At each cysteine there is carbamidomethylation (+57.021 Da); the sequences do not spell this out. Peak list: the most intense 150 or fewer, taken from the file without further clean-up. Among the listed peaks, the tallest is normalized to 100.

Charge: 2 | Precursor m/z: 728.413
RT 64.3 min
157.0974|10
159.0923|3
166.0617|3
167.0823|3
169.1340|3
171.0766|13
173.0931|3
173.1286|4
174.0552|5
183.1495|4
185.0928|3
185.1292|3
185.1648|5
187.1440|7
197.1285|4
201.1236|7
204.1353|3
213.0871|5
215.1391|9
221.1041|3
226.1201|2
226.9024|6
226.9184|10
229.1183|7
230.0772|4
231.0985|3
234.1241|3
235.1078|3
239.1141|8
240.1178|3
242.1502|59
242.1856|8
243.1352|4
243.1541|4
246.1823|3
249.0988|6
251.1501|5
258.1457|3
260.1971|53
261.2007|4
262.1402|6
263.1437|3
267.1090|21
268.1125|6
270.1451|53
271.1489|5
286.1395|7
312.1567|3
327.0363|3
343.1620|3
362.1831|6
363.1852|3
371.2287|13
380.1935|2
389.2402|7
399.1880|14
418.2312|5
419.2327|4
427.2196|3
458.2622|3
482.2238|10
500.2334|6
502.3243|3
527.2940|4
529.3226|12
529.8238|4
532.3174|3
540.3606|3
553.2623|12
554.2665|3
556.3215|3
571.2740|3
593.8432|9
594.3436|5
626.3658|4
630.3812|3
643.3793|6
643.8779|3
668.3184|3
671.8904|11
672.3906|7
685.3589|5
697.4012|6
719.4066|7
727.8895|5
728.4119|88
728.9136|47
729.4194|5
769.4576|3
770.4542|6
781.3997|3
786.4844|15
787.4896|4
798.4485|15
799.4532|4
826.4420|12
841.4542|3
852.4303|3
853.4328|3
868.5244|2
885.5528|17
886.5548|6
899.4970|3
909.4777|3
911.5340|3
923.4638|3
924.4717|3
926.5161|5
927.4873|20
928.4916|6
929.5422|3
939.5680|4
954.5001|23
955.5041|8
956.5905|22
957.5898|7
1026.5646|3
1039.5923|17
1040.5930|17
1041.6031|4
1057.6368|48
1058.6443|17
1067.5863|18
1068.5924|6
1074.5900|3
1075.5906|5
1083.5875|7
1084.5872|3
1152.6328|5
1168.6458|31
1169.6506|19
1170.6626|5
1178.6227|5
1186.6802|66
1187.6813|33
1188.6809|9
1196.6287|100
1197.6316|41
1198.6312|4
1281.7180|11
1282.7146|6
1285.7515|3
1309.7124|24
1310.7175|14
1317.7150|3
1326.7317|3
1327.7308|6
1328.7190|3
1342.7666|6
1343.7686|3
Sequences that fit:
  (ac)-AGVETAVRQIELK	high
PTMs: acetylation on the N-terminus | Molecular formula: C63H110N18O21 | Calculated monoisotopic mass: 1454.8093 Da | Protein: 1-phosphatidylinositol 4,5-bisphosphate phosphodiesterase (Q9NBA8) | Observed mass: 1454.811 Da
Ions assigned:
157.0974 int. GV
171.0766 b2
173.0931 int. TA
201.1236 int. VE-CO
213.0871 int. ET-H2O
215.1391 int. IE-CO
229.1183 int. VE
231.0985 int. ET
242.1502 a3
242.1856 y2-H2O
243.1352 int. IE
243.1541 a3 M+1
260.1971 y2
261.2007 y2 M+1
270.1451 b3
271.1489 b3 M+1
286.1395 int. GVE
371.2287 y3-H2O
389.2402 y3
399.1880 b4
482.2238 b5-H2O
500.2334 b5
502.3243 y4
527.2940 int. RQIE
529.3226 y9^2
529.8238 y9^2 M+1
553.2623 b6-H2O
554.2665 b6-H2O M+1
571.2740 b6
593.8432 y10^2
594.3436 y10^2 M+1
630.3812 y5
643.3793 y11^2
643.8779 y11^2 M+1
671.8904 y12^2
672.3906 y12^2 M+1
719.4066 precursor-H2O^2
728.4119 precursor^2
728.9136 precursor^2 M+1
729.4194 precursor^2 M+2
769.4576 y6-NH3
786.4844 y6
787.4896 y6 M+1
798.4485 a8
799.4532 a8 M+1
826.4420 b8
868.5244 y7-NH3
885.5528 y7
886.5548 y7 M+1
939.5680 y8-NH3
954.5001 b9
955.5041 b9 M+1
956.5905 y8
957.5898 y8 M+1
1039.5923 a10
1040.5930 a10 M+1
1041.6031 a10 M+2
1057.6368 y9
1058.6443 y9 M+1
1067.5863 b10
1068.5924 b10 M+1
1178.6227 b11-H2O
1186.6802 y10
1187.6813 y10 M+1
1188.6809 y10 M+2
1196.6287 b11
1197.6316 b11 M+1
1198.6312 b11 M+2
1281.7180 a12
1282.7146 a12 M+1
1285.7515 y11
1309.7124 b12
1310.7175 b12 M+1
1342.7666 y12
1343.7686 y12 M+1

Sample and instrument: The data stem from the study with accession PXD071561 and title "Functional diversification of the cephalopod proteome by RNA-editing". Taxon: Doryteuthis pealeii. The study examines how extensive ADAR-mediated RNA editing in the squid Doryteuthis pealeii diversifies its proteome. Recoded peptides were measured by quantitative proteomics, together with acetylation, ADP-ribosylation and ubiquitin enrichments and matching abundance runs, to assess effects on protein stability, localization, modifications and activity. The peptides come from proteins digested with trypsin. Precursors were fragmented using HCD; instrument: Orbitrap Exploris 480.